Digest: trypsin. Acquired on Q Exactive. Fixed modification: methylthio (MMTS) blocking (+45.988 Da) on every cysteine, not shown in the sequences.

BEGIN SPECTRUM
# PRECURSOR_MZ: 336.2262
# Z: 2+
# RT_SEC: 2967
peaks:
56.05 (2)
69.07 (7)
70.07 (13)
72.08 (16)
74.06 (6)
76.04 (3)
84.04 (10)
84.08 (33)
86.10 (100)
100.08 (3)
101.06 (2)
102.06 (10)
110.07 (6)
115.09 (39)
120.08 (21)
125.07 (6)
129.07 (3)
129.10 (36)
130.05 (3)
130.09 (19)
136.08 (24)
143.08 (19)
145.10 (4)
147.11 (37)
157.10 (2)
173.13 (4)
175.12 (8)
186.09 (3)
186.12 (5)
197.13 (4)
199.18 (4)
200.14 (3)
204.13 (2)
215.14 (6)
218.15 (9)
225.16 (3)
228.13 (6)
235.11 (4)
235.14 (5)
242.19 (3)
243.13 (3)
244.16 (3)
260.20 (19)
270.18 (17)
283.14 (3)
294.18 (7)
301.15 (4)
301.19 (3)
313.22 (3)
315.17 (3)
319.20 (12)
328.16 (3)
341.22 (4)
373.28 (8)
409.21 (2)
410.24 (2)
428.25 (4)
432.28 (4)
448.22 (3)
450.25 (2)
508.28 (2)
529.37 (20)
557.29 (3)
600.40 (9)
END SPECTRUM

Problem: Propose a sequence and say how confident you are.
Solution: AAGVILK [0.98]

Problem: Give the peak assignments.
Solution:
* 147.11 = y1
* 260.20 = y2
* 373.28 = y3
* 529.37 = y5
* 600.40 = y6
* 143.08 = b2
* 129.10 = y1-H2O
* 130.09 = y1-NH3
* 242.19 = y2-H2O
* 125.07 = b2-H2O
* 115.09 = a2
* 129.07 = int(AG)
* 157.10 = int(GV)
* 228.13 = int(AGV)
* 270.18 = int(GVI)
* 341.22 = int(AGVI)
* 72.08 = imm(V)
* 84.08 = imm(K-NH3)
* 86.10 = imm(L/I)
Probable co-eluting peptide: GKDFEITAK [z=3] - b2 186.12, y2 218.15, b3 301.15, y3 319.20, y4 432.28, b4 448.22